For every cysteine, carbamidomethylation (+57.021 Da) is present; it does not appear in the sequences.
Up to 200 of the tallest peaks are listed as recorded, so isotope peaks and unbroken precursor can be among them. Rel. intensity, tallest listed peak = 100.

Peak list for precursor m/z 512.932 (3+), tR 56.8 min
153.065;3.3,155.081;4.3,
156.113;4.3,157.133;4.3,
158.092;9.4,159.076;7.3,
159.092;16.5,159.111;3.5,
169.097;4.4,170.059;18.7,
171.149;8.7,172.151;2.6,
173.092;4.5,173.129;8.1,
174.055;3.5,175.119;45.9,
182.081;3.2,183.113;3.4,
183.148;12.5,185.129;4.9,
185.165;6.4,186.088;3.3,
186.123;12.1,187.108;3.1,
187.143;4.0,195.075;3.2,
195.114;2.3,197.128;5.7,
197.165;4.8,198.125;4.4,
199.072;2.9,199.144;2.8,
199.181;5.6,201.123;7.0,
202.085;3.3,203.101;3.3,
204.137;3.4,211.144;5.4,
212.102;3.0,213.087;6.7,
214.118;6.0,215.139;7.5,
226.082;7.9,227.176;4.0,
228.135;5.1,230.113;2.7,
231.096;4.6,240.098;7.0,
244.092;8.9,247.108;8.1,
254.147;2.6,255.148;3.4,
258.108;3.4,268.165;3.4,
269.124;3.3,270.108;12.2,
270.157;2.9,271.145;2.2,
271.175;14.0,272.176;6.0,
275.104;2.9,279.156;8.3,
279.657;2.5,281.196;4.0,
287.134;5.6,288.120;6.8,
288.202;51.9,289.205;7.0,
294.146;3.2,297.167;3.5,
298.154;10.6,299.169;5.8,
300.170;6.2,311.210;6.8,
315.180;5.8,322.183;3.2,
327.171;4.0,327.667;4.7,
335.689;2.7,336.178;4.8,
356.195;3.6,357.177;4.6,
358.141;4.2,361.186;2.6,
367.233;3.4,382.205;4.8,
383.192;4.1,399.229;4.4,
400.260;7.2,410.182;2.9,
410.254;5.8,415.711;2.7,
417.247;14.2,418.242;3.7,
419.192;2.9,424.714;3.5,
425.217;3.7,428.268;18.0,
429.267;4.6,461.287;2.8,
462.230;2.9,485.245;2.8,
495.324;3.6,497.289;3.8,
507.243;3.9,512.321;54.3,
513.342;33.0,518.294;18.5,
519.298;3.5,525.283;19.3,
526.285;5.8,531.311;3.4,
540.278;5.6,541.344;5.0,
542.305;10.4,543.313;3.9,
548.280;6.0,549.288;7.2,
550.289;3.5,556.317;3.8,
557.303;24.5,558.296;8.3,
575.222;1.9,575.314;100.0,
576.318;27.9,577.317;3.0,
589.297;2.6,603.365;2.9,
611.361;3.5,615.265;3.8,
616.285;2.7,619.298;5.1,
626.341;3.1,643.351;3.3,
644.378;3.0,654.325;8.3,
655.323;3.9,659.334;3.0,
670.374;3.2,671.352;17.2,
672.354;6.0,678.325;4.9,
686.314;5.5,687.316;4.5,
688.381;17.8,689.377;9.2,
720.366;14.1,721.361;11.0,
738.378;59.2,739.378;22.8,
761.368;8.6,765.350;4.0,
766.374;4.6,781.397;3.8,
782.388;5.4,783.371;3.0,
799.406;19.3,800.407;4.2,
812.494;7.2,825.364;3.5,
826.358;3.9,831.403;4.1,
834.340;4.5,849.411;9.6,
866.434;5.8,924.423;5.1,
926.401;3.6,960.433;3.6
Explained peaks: 175.119: y1 +R; 288.202: y2 +I; 417.247: y3 +E; 518.294: y4 +T; 575.314: y5 +G; 738.378: y6 +Y; 866.434: y7 +Q; 315.180: b2 +KW; 158.092: b2 2+; 428.268: b3 +L; 542.305: b4 +N; 671.352: b5 +E; 336.178: b5 2+; 799.406: b6 +Q; 271.175: y2-NH3; 399.229: y3-H2O; 557.303: y5-H2O; 558.296: y5-NH3; 279.156: y5-H2O 2+; 720.366: y6-H2O; 721.361: y6-NH3; 849.411: y7-NH3; 424.714: y7-H2O 2+; 297.167: b2-H2O; 298.154: b2-NH3; 410.254: b3-H2O; 525.283: b4-NH3; 654.325: b5-NH3; 327.171: b5-H2O 2+; 327.667: b5-NH3 2+; 781.397: b6-H2O; 782.388: b6-NH3; 616.285: b10-H2O 2+; 643.351: a5; 159.076: int. GT; 203.101: int. TE-CO; 213.087: int. TE-H2O; 226.082: int. NE-H2O; 228.135: int. LN; 230.113: int. EQ-CO; 231.096: int. TE; 240.098: int. EQ-H2O; 244.092: int. NE; 258.108: int. EQ; 270.108: int. GTE-H2O; 272.176: int. WL-CO; 288.120: int. GTE; 300.170: int. WL; 357.177: int. LNE; 159.092: Imm-W; 279.657: y5-H2O 2+ isotope; 289.205: y2 isotope; 425.217: y7-H2O 2+ isotope; 519.298: y4 isotope; 526.285: b4-NH3 isotope; 543.313: b4 isotope; 576.318: y5 isotope; 577.317: y5 2nd isotope; 655.323: b5-NH3 isotope; 672.354: b5 isotope; 739.378: y6 isotope; 800.407: b6 isotope
Proposed peptide: KWLNEQYGTEIR, 0.99
Molecular formula: C69H105N19O21
Theoretical neutral mass: 1535.7732 Da
Share of listed intensity explained: 57%
Backbone bonds with an ion: 10 of 11
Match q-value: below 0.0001
Protein: Chorismate synthase (aroC, Q1LPA2)
Species: Cupriavidus metallidurans
Measured neutral mass: 1535.774 Da

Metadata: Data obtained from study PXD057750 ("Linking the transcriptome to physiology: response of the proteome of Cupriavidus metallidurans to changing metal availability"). The sample was taken from Cupriavidus metallidurans CH34. Sample details: medium: Tris-buffered mineral salt medium with sodium gluconate. Enzymatic digestion was performed using trypsin. For these measurements the instrument was Orbitrap Exploris 480 and fragmentation was done by HCD.